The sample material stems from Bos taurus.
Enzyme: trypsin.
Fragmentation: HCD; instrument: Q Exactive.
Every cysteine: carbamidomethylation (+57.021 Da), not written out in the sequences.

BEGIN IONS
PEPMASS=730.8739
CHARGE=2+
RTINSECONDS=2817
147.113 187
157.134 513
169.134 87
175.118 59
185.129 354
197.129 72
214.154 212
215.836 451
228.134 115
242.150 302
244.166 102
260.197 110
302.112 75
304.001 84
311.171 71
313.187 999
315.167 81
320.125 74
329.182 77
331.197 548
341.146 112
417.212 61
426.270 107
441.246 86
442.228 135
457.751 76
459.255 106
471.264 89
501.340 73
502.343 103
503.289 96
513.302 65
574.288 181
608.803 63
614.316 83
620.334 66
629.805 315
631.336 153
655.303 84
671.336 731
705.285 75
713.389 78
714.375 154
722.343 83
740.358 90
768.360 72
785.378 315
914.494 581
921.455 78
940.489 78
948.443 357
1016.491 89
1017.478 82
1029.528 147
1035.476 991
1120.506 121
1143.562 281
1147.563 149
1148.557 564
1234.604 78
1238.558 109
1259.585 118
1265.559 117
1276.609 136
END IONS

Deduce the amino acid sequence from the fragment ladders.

Since the precursor at m/z 730.8739 has charge 2+, its neutral mass is 1459.733 Da.

y ions read from the C-terminal end; the starting point is water plus a proton (19.018):
y1 147.113: +128.095 = K
y3 331.197: +184.084 = a gap consistent with P + S
y4 459.255: +128.058 = Q
y5 574.288: +115.033 = D
y6 671.336: +97.048 = P
y7 785.378: +114.042 = N
y8 948.443: +163.065 = Y
y9 1035.476: +87.033 = S
y10 1148.557: +113.081 = L/I
y11 1276.609: +128.052 = Q
Delta mass, final y ion to intact peptide (MH+): 184.13 = a gap consistent with A + L/I

b series, N-terminal end first, starting from the mass of a proton (1.007):
b2 185.129: +184.122 = a gap consistent with A + L/I
b3 313.187: +128.058 = Q
b4 426.270: +113.083 = L/I
b5 513.302: +87.032 = S

These steps get as far as [184.122]QLSYNPDQ[184.084]K, leaving the gaps open. L stands for leucine or isoleucine, which have the same mass.

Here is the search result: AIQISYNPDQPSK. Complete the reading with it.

184.122 = AI (calculated 184.121)
184.084 = PS (calculated 184.085)
Its calculated mass is 1459.731 Da, and the precursor gives 1459.733.

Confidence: near certain
Labelled peaks: b(3) 313.187, y(9) 1035.476, y(6) 671.336, y(10) 1148.557, y(3) 331.197, a(2) 157.134, y(8) 948.443, b(2) 185.129, y(7) 785.378, y(11)-18^2 629.805, internal-IQ 242.150, internal-IQ-28 214.154, y(1) 147.113, y(5) 574.288, y(11) 1276.609, y(4)-17 442.228, y(11)-17 1259.585, internal-PDQ 341.146, b(4) 426.270, y(4) 459.255, y(4)-18 441.246, internal-QIS 329.182, internal-QIS-18 311.171, b(5) 513.302